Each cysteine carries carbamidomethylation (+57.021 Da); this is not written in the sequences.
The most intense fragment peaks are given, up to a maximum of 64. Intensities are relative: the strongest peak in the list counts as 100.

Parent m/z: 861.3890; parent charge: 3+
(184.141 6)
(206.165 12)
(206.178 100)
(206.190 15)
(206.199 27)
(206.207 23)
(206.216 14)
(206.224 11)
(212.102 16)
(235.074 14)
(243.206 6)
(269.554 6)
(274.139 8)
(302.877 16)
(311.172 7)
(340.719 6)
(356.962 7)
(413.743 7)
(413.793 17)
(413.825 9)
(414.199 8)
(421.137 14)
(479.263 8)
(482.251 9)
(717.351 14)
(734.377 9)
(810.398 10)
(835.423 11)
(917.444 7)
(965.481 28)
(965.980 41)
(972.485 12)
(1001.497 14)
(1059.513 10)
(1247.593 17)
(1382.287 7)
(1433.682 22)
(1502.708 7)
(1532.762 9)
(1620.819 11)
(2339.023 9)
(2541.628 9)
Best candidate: M[Oxidation]SGECAPN[Deamidated]VSVSVSTSHTTISGGGSR
Assignment confidence: fairly high, 90%
Modified residues: oxidation on M1 and deamidation on N8; Formula: C101H168N32O43S2; Theoretical neutral mass: 2581.1384 Da; Error: +2.6 ppm; Source protein: Keratin, type II cytoskeletal 1 (KRT1, P04264); Location: 493-518; Organism: Homo sapiens; Order not fixed by the main ion series: M1-S2, G3-E4, N8-V9, S12-V13, S14-T15, T19-R26
Annotated peaks: 235.074: b2, 274.139: internal SVS, 421.137: b4, 717.351: y15^2+, 734.377: y8, 810.398: y17^2+, 835.423: y9, 917.444: y19^2+, 965.980: y20^2+, 972.485: y10, 1001.497: y21^2+, 1059.513: y11, 1247.593: y13, 1433.682: y15, 1532.762: y16

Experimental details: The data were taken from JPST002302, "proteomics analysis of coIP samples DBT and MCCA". Derived from Mus musculus. Conditions of this sample: treatment: anti-MCCA antibody pull-down. Digestion was done with trypsin. Tandem mass spectra were obtained on Q Exactive by means of HCD fragmentation.